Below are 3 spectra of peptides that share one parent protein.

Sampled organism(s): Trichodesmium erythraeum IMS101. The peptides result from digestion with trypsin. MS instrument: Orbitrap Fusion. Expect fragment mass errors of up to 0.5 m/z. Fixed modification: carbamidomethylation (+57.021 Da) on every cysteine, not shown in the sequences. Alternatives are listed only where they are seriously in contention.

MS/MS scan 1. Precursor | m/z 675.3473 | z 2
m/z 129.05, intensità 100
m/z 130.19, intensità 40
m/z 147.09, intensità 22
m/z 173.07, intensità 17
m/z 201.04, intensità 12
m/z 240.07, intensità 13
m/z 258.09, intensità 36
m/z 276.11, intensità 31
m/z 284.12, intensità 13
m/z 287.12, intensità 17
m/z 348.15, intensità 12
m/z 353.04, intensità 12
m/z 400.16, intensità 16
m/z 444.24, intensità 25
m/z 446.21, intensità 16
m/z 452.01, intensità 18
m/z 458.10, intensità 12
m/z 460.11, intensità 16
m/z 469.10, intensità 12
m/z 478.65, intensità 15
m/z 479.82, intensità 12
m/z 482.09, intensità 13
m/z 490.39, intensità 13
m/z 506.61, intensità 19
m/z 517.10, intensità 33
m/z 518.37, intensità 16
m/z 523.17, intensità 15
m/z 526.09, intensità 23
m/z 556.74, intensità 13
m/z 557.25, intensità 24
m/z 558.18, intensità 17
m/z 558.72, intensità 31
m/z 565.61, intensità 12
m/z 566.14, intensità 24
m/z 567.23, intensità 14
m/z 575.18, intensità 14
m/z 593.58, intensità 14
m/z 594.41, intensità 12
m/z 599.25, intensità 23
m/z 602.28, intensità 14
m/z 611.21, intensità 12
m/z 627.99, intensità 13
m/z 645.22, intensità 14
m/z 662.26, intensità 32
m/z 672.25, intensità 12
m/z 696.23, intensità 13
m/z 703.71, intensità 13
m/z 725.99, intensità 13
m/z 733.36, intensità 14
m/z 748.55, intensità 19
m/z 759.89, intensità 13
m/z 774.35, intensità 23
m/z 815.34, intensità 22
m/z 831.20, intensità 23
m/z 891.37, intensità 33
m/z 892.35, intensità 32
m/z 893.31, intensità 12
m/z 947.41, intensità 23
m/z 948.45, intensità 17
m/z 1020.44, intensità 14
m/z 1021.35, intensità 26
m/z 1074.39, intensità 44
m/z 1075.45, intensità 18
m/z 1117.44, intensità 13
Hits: {"FKDQWQELQK": "99%"}
Ions assigned:
m/z 129.05, intensità 100 (y1-18)
m/z 130.19, intensità 40 (unknown)
m/z 147.09, intensità 22 (y1)
m/z 173.07, intensità 17 (unknown)
m/z 201.04, intensità 12 (unknown)
m/z 240.07, intensità 13 (unknown)
m/z 258.09, intensità 36 (b2-18)
m/z 276.11, intensità 31 (b2)
m/z 284.12, intensità 13 (unknown)
m/z 287.12, intensità 17 (unknown)
m/z 348.15, intensità 12 (unknown)
m/z 353.04, intensità 12 (unknown)
m/z 400.16, intensità 16 (unknown)
m/z 444.24, intensità 25 (unknown)
m/z 446.21, intensità 16 (unknown)
m/z 452.01, intensità 18 (unknown)
m/z 458.10, intensità 12 (unknown)
m/z 460.11, intensità 16 (unknown)
m/z 469.10, intensità 12 (unknown)
m/z 478.65, intensità 15 (unknown)
m/z 479.82, intensità 12 (unknown)
m/z 482.09, intensità 13 (unknown)
m/z 490.39, intensità 13 (unknown)
m/z 506.61, intensità 19 (unknown)
m/z 517.10, intensità 33 (y4)
m/z 518.37, intensità 16 (unknown)
m/z 523.17, intensità 15 (unknown)
m/z 526.09, intensità 23 (unknown)
m/z 556.74, intensità 13 (unknown)
m/z 557.25, intensità 24 (unknown)
m/z 558.18, intensità 17 (unknown)
m/z 558.72, intensità 31 (unknown)
m/z 565.61, intensità 12 (unknown)
m/z 566.14, intensità 24 (unknown)
m/z 567.23, intensità 14 (unknown)
m/z 575.18, intensità 14 (unknown)
m/z 593.58, intensità 14 (unknown)
m/z 594.41, intensità 12 (unknown)
m/z 599.25, intensità 23 (unknown)
m/z 602.28, intensità 14 (unknown)
m/z 611.21, intensità 12 (unknown)
m/z 627.99, intensità 13 (unknown)
m/z 645.22, intensità 14 (y5)
m/z 662.26, intensità 32 (unknown)
m/z 672.25, intensità 12 (unknown)
m/z 696.23, intensità 13 (unknown)
m/z 703.71, intensità 13 (unknown)
m/z 725.99, intensità 13 (unknown)
m/z 733.36, intensità 14 (unknown)
m/z 748.55, intensità 19 (unknown)
m/z 759.89, intensità 13 (unknown)
m/z 774.35, intensità 23 (unknown)
m/z 815.34, intensità 22 (b6-18)
m/z 831.20, intensità 23 (y6)
m/z 891.37, intensità 33 (unknown)
m/z 892.35, intensità 32 (unknown)
m/z 893.31, intensità 12 (unknown)
m/z 947.41, intensità 23 (unknown)
m/z 948.45, intensità 17 (unknown)
m/z 1020.44, intensità 14 (unknown)
m/z 1021.35, intensità 26 (unknown)
m/z 1074.39, intensità 44 (y8)
m/z 1075.45, intensità 18 (unknown)
m/z 1117.44, intensità 13 (unknown)

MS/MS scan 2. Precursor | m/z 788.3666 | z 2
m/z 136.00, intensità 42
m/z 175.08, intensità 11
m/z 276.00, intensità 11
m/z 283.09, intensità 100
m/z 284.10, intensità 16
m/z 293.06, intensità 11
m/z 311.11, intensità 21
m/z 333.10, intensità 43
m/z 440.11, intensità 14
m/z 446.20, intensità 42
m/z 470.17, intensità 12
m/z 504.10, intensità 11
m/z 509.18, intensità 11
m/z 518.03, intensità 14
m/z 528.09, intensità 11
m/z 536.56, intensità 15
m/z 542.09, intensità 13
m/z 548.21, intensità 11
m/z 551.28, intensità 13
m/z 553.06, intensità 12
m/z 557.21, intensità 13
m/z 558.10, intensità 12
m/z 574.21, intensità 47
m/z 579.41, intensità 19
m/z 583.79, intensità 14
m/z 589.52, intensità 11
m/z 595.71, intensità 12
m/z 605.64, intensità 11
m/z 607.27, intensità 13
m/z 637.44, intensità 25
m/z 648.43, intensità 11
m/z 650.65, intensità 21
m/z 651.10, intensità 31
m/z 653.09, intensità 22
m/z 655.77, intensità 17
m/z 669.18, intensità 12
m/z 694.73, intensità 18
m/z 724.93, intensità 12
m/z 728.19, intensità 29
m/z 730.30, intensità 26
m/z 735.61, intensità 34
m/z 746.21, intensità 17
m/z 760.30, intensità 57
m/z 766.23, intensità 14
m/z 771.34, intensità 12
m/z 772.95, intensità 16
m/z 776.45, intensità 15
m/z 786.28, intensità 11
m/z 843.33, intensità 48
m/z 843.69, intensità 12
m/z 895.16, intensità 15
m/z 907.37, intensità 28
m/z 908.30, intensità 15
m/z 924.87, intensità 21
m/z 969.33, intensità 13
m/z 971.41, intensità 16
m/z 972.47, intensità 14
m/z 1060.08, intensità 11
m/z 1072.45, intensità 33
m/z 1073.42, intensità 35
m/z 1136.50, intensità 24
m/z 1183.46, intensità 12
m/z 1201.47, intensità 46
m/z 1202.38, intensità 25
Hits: {"FYETQM[Oxidation]WQIASR": "99%"}
Ions assigned:
m/z 136.00, intensità 42 (immonium Y)
m/z 175.08, intensità 11 (y1)
m/z 276.00, intensità 11 (unknown)
m/z 283.09, intensità 100 (a2)
m/z 284.10, intensità 16 (unknown)
m/z 293.06, intensità 11 (b2-18)
m/z 311.11, intensità 21 (b2)
m/z 333.10, intensità 43 (y3)
m/z 440.11, intensità 14 (b3)
m/z 446.20, intensità 42 (y4)
m/z 470.17, intensità 12 (unknown)
m/z 504.10, intensità 11 (unknown)
m/z 509.18, intensità 11 (unknown)
m/z 518.03, intensità 14 (unknown)
m/z 528.09, intensità 11 (unknown)
m/z 536.56, intensità 15 (unknown)
m/z 542.09, intensità 13 (unknown)
m/z 548.21, intensità 11 (unknown)
m/z 551.28, intensità 13 (unknown)
m/z 553.06, intensità 12 (unknown)
m/z 557.21, intensità 13 (y5-17)
m/z 558.10, intensità 12 (unknown)
m/z 574.21, intensità 47 (y5)
m/z 579.41, intensità 19 (unknown)
m/z 583.79, intensità 14 (unknown)
m/z 589.52, intensità 11 (unknown)
m/z 595.71, intensità 12 (unknown)
m/z 605.64, intensità 11 (unknown)
m/z 607.27, intensità 13 (unknown)
m/z 637.44, intensità 25 (unknown)
m/z 648.43, intensità 11 (unknown)
m/z 650.65, intensità 21 (unknown)
m/z 651.10, intensità 31 (unknown)
m/z 653.09, intensità 22 (unknown)
m/z 655.77, intensità 17 (unknown)
m/z 669.18, intensità 12 (b5)
m/z 694.73, intensità 18 (unknown)
m/z 724.93, intensità 12 (unknown)
m/z 728.19, intensità 29 (unknown)
m/z 730.30, intensità 26 (unknown)
m/z 735.61, intensità 34 (unknown)
m/z 746.21, intensità 17 (unknown)
m/z 760.30, intensità 57 (y6)
m/z 766.23, intensità 14 (unknown)
m/z 771.34, intensità 12 (unknown)
m/z 772.95, intensità 16 (unknown)
m/z 776.45, intensità 15 (unknown)
m/z 786.28, intensità 11 (unknown)
m/z 843.33, intensità 48 (unknown)
m/z 843.69, intensità 12 (unknown)
m/z 895.16, intensità 15 (unknown)
m/z 907.37, intensità 28 (y7)
m/z 908.30, intensità 15 (y7 isotope)
m/z 924.87, intensità 21 (unknown)
m/z 969.33, intensità 13 (unknown)
m/z 971.41, intensità 16 (unknown)
m/z 972.47, intensità 14 (unknown)
m/z 1060.08, intensità 11 (unknown)
m/z 1072.45, intensità 33 (unknown)
m/z 1073.42, intensità 35 (unknown)
m/z 1136.50, intensità 24 (y9)
m/z 1183.46, intensità 12 (unknown)
m/z 1201.47, intensità 46 (unknown)
m/z 1202.38, intensità 25 (unknown)

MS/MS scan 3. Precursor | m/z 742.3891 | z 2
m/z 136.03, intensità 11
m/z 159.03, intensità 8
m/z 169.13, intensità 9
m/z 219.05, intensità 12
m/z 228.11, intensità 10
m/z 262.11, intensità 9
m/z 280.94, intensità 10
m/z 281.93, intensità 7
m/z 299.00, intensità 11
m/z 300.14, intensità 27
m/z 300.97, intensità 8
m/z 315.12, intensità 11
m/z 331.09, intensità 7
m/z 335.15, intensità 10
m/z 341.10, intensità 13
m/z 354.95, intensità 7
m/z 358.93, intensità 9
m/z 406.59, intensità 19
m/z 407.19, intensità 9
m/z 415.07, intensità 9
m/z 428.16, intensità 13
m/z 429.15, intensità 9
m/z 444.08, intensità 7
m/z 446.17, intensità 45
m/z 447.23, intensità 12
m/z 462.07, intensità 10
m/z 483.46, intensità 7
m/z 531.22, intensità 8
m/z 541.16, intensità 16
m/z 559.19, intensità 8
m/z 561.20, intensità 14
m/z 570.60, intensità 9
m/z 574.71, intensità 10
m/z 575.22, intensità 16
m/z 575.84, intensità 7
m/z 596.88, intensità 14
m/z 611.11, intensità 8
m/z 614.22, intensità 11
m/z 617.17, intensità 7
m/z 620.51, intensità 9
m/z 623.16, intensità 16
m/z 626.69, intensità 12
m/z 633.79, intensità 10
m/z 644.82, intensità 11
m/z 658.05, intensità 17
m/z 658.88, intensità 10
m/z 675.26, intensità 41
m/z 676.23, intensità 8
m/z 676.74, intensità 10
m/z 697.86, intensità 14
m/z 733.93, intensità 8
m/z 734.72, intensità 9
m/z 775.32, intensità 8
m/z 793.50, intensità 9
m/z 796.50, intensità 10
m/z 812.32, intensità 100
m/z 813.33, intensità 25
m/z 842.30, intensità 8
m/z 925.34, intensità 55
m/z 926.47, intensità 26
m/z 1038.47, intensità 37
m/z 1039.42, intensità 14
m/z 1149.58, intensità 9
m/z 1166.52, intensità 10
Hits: {"MSVQLLHNDALSR": "99%"}
Ions assigned:
m/z 136.03, intensità 11 (unknown)
m/z 159.03, intensità 8 (unknown)
m/z 169.13, intensità 9 (unknown)
m/z 219.05, intensità 12 (b2)
m/z 228.11, intensità 10 (unknown)
m/z 262.11, intensità 9 (y2)
m/z 280.94, intensità 10 (unknown)
m/z 281.93, intensità 7 (unknown)
m/z 299.00, intensità 11 (unknown)
m/z 300.14, intensità 27 (b3-18)
m/z 300.97, intensità 8 (unknown)
m/z 315.12, intensità 11 (unknown)
m/z 331.09, intensità 7 (unknown)
m/z 335.15, intensità 10 (unknown)
m/z 341.10, intensità 13 (unknown)
m/z 354.95, intensità 7 (unknown)
m/z 358.93, intensità 9 (unknown)
m/z 406.59, intensità 19 (y7^2+)
m/z 407.19, intensità 9 (unknown)
m/z 415.07, intensità 9 (unknown)
m/z 428.16, intensità 13 (b4-18 or y4-18)
m/z 429.15, intensità 9 (unknown)
m/z 444.08, intensità 7 (unknown)
m/z 446.17, intensità 45 (y4 or b4)
m/z 447.23, intensità 12 (unknown)
m/z 462.07, intensità 10 (unknown)
m/z 483.46, intensità 7 (unknown)
m/z 531.22, intensità 8 (a5)
m/z 541.16, intensità 16 (b5-18)
m/z 559.19, intensità 8 (b5)
m/z 561.20, intensità 14 (y5)
m/z 570.60, intensità 9 (unknown)
m/z 574.71, intensità 10 (unknown)
m/z 575.22, intensità 16 (unknown)
m/z 575.84, intensità 7 (unknown)
m/z 596.88, intensità 14 (unknown)
m/z 611.11, intensità 8 (unknown)
m/z 614.22, intensità 11 (unknown)
m/z 617.17, intensità 7 (unknown)
m/z 620.51, intensità 9 (unknown)
m/z 623.16, intensità 16 (unknown)
m/z 626.69, intensità 12 (unknown)
m/z 633.79, intensità 10 (unknown)
m/z 644.82, intensità 11 (unknown)
m/z 658.05, intensità 17 (unknown)
m/z 658.88, intensità 10 (unknown)
m/z 675.26, intensità 41 (y6)
m/z 676.23, intensità 8 (y6 isotope)
m/z 676.74, intensità 10 (y12^2+)
m/z 697.86, intensità 14 (unknown)
m/z 733.93, intensità 8 (unknown)
m/z 734.72, intensità 9 (unknown)
m/z 775.32, intensità 8 (unknown)
m/z 793.50, intensità 9 (unknown)
m/z 796.50, intensità 10 (unknown)
m/z 812.32, intensità 100 (y7)
m/z 813.33, intensità 25 (y7 isotope)
m/z 842.30, intensità 8 (unknown)
m/z 925.34, intensità 55 (y8)
m/z 926.47, intensità 26 (y8 isotope)
m/z 1038.47, intensità 37 (y9)
m/z 1039.42, intensità 14 (y9 isotope)
m/z 1149.58, intensità 9 (unknown)
m/z 1166.52, intensità 10 (y10)

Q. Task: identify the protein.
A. Glycogen synthase (glgA, Q113E3).

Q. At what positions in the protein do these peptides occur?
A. FYETQMWQIASR (314-325), MSVQLLHNDALSR (330-342), FKDQWQELQK (422-431).

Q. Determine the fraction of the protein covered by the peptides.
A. 35/460 residues (8%).